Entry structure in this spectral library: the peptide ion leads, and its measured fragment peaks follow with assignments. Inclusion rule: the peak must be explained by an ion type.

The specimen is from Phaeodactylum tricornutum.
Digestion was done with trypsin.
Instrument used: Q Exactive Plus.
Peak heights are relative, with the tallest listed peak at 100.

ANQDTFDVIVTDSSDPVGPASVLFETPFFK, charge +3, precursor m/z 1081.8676
-----
mass 294.1795 | int 41 | ann y2
mass 429.1720 | int 10 | ann b4
mass 530.2208 | int 17 | ann b5
mass 538.2987 | int 100 | ann y4
mass 639.3502 | int 55 | ann y5
mass 768.3781 | int 15 | ann y6
mass 774.3004 | int 11 | ann b7-H2O
mass 792.3177 | int 11 | ann b7
mass 874.3680 | int 10 | ann b8-NH3
mass 891.3743 | int 30 | ann b8
mass 915.4590 | int 57 | ann y7
mass 987.4388 | int 16 | ann b9-NH3
mass 1004.4605 | int 12 | ann b9
mass 1028.5458 | int 65 | ann y8
mass 1103.5322 | int 10 | ann b10
mass 1127.6089 | int 11 | ann y9
mass 1214.6283 | int 54 | ann y10
mass 1285.6758 | int 11 | ann y11
mass 1382.7328 | int 51 | ann y12
mass 1399.6710 | int 14 | ann y26-NH3²⁺
mass 1439.7444 | int 73 | ann y13
mass 1635.8700 | int 39 | ann y15
-----
Confidence: very strong

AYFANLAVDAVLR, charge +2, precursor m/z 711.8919
-----
mass 120.0806 | int 100 | ann Imm-F
mass 136.0753 | int 69 | ann Imm-Y
mass 175.1185 | int 28 | ann y1
mass 185.1639 | int 15 | ann internal-VL-CO
mass 186.0865 | int 22 | ann internal-AN
mass 191.1173 | int 9 | ann internal-FA-CO
mass 200.1381 | int 8 | ann internal-NL-CO
mass 207.1120 | int 48 | ann a2
mass 213.1588 | int 8 | ann internal-VL
mass 219.1121 | int 9 | ann internal-FA
mass 228.1337 | int 10 | ann internal-NL
mass 235.1069 | int 36 | ann b2
mass 333.1541 | int 9 | ann internal-FAN
mass 382.1747 | int 18 | ann b3
mass 385.2089 | int 8 | ann internal-VDAV
mass 458.3066 | int 33 | ann y4
mass 573.3361 | int 16 | ann y5
mass 672.4025 | int 27 | ann y6
mass 743.4390 | int 60 | ann y7
mass 856.5250 | int 19 | ann y8
mass 970.5635 | int 36 | ann y9
mass 1041.6031 | int 32 | ann y10
mass 1188.6700 | int 15 | ann y11
-----
Confidence: very strong

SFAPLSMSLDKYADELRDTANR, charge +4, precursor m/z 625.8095
-----
mass 173.1278 | int 8 | ann internal-LS-CO
mass 175.1179 | int 21 | ann y1
mass 183.1122 | int 3 | ann internal-LS-H2O
mass 183.1481 | int 31 | ann internal-PL-CO
mass 191.0831 | int 5 | ann internal-SM-CO
mass 201.1223 | int 10 | ann internal-LS
mass 207.1115 | int 100 | ann a2
mass 211.1423 | int 10 | ann internal-PL
mass 215.1375 | int 8 | ann internal-EL-CO
mass 219.0778 | int 3 | ann internal-SM
mass 229.1166 | int 4 | ann internal-LD
mass 235.1061 | int 41 | ann b2
mass 243.1311 | int 3 | ann internal-EL
mass 244.1285 | int 4 | ann internal-DK
mass 280.1628 | int 3 | ann internal-PLS-H2O
mass 298.1740 | int 12 | ann internal-PLS
mass 306.1401 | int 4 | ann b3
mass 423.2291 | int 10 | ann y7²⁺
mass 461.2424 | int 12 | ann y4
mass 487.7500 | int 11 | ann y8²⁺
mass 580.7850 | int 8 | ann y10²⁺
mass 633.3019 | int 5 | ann y16³⁺
mass 662.3105 | int 24 | ann y11²⁺
mass 700.0081 | int 7 | ann y18³⁺
mass 726.3602 | int 24 | ann y12²⁺
mass 732.3564 | int 13 | ann y19³⁺
mass 756.0409 | int 4 | ann y20³⁺
mass 783.8737 | int 10 | ann y13²⁺
mass 784.3779 | int 14 | ann y13²⁺+i
mass 840.4089 | int 10 | ann y14²⁺
mass 883.9324 | int 27 | ann y15²⁺
mass 949.4493 | int 11 | ann y16²⁺
mass 984.4620 | int 6 | ann y17-NH3²⁺
mass 992.9697 | int 30 | ann y17²⁺
mass 1049.5146 | int 10 | ann y18²⁺
-----
Confidence: very strong

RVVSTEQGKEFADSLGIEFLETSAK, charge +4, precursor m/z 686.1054
-----
mass 201.1229 | int 8 | ann y2-NH3
mass 215.1386 | int 12 | ann internal-IE-CO
mass 218.1495 | int 13 | ann y2
mass 233.1642 | int 14 | ann internal-FL-CO
mass 243.1328 | int 20 | ann internal-IE
mass 249.1229 | int 12 | ann internal-EF-CO
mass 256.1761 | int 8 | ann b2
mass 261.1595 | int 8 | ann internal-FL
mass 277.1174 | int 14 | ann internal-EF
mass 300.1555 | int 8 | ann internal-GIE
mass 305.1812 | int 29 | ann y3
mass 327.2487 | int 7 | ann a3
mass 334.1387 | int 8 | ann internal-FAD
mass 355.2440 | int 38 | ann b3
mass 372.1915 | int 8 | ann internal-IEF-H2O
mass 390.2022 | int 9 | ann internal-IEF
mass 406.2285 | int 53 | ann y4
mass 517.2608 | int 18 | ann y5-H2O
mass 535.2710 | int 60 | ann y5
mass 543.3239 | int 21 | ann b5
mass 548.7892 | int 7 | ann b10-H2O²⁺
mass 557.7953 | int 14 | ann b10²⁺
mass 631.3293 | int 12 | ann b11²⁺
mass 648.3563 | int 55 | ann y6
mass 666.8478 | int 14 | ann b12²⁺
mass 672.3667 | int 49 | ann b6
mass 715.3557 | int 9 | ann b13-H2O²⁺
mass 724.3602 | int 34 | ann b13²⁺
mass 758.8740 | int 32 | ann b14-H2O²⁺
mass 767.8770 | int 33 | ann b14²⁺
mass 772.4282 | int 6 | ann a7
mass 777.4078 | int 7 | ann y7-H2O
mass 795.4225 | int 99 | ann y7
mass 800.4241 | int 57 | ann b7
mass 839.4365 | int 9 | ann b8-H2O
mass 843.9261 | int 11 | ann b16-H2O²⁺
mass 852.9296 | int 25 | ann b16²⁺
mass 857.4457 | int 29 | ann b8
mass 906.4544 | int 21 | ann y8-H2O
mass 924.4653 | int 100 | ann y8
mass 973.9924 | int 9 | ann b18²⁺
mass 985.5430 | int 10 | ann b9
mass 1037.5486 | int 13 | ann y9
mass 1094.5712 | int 39 | ann y10
mass 1114.5875 | int 10 | ann b10
-----
Confidence: very strong

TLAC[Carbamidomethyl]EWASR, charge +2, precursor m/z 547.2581
-----
mass 84.0449 | int 16 | ann Imm-E-H2O
mass 86.0969 | int 100 | ann Imm-L/I
mass 102.0553 | int 11 | ann Imm-E
mass 112.0871 | int 4 | ann Imm-R-NH3
mass 158.0920 | int 6 | ann y1-NH3
mass 159.0918 | int 5 | ann Imm-W
mass 175.1187 | int 28 | ann y1
mass 187.1439 | int 67 | ann a2
mass 197.1281 | int 4 | ann b2-H2O
mass 215.1386 | int 22 | ann b2
mass 333.1884 | int 5 | ann y3
mass 519.2673 | int 10 | ann y4
mass 648.3088 | int 9 | ann y5
mass 808.3380 | int 12 | ann y6
mass 879.3760 | int 32 | ann y7
-----
Confidence: very strong

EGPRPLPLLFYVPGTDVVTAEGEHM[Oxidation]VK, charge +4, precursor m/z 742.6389
-----
mass 211.1434 | int 14 | ann internal-PL
mass 233.1637 | int 10 | ann internal-LF-CO
mass 256.1271 | int 15 | ann a3
mass 261.1583 | int 11 | ann internal-LF
mass 283.1427 | int 24 | ann internal-FY-CO
mass 311.1375 | int 19 | ann internal-FY
mass 371.1539 | int 49 | ann internal-PGTD
mass 374.2098 | int 25 | ann b7²⁺
mass 424.2189 | int 16 | ann internal-LFY
mass 430.7536 | int 16 | ann b8²⁺
mass 470.2223 | int 33 | ann internal-PGTDV
mass 487.2929 | int 45 | ann b9²⁺
mass 529.2543 | int 11 | ann y15³⁺
mass 529.5909 | int 13 | ann y15³⁺+i
mass 530.2697 | int 15 | ann y4
mass 560.8272 | int 25 | ann b10²⁺
mass 569.2950 | int 23 | ann internal-PGTDVV
mass 650.3597 | int 26 | ann b6
mass 716.3367 | int 27 | ann y6
mass 761.3770 | int 30 | ann y15-CH4SO²⁺
mass 784.3665 | int 13 | ann y15-H2O²⁺
mass 793.3758 | int 90 | ann y15²⁺
mass 832.5060 | int 13 | ann a8
mass 842.9062 | int 12 | ann y16²⁺
mass 845.3783 | int 12 | ann y7
mass 852.4200 | int 21 | ann y8-CH4SO
mass 860.4954 | int 70 | ann b8
mass 916.4141 | int 21 | ann y8
mass 945.5903 | int 18 | ann a9
mass 953.4657 | int 55 | ann y9-CH4SO
mass 973.5809 | int 100 | ann b9
mass 1017.4619 | int 44 | ann y9
mass 1052.5376 | int 20 | ann y10-CH4SO
mass 1092.6562 | int 13 | ann a10
mass 1116.5365 | int 34 | ann y10
mass 1120.6494 | int 56 | ann b10
mass 1215.5997 | int 10 | ann y11
mass 1283.7042 | int 19 | ann b11
-----
Confidence: very strong